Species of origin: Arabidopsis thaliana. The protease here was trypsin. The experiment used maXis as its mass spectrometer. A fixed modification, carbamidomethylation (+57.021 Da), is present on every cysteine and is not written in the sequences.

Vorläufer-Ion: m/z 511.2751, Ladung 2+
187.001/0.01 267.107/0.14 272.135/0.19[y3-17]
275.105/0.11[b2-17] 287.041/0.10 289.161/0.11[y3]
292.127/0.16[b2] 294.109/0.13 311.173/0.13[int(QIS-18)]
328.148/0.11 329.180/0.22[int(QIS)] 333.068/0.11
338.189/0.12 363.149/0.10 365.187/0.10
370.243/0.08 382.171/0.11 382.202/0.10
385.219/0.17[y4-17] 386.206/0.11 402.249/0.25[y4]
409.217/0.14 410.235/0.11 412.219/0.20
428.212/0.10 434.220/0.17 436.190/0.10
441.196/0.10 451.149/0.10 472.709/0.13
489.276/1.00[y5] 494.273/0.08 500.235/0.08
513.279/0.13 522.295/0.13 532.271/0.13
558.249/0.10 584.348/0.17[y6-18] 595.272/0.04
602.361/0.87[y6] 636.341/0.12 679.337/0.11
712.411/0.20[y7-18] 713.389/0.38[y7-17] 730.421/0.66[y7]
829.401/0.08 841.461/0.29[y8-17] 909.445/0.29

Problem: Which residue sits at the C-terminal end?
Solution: Arginine (R)

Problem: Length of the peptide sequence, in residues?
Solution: Length: 9 residues.

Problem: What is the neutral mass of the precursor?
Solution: 1020.536 Da, which is the difference m/z − 1.00728 multiplied by 2.

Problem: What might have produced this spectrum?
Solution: YQQISLGGR
Confidence: 99%

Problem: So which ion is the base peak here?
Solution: The m/z 489.276 peak is y5, meaning the last 5 residues (SLGGR), charge 1+.

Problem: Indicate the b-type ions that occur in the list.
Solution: b2.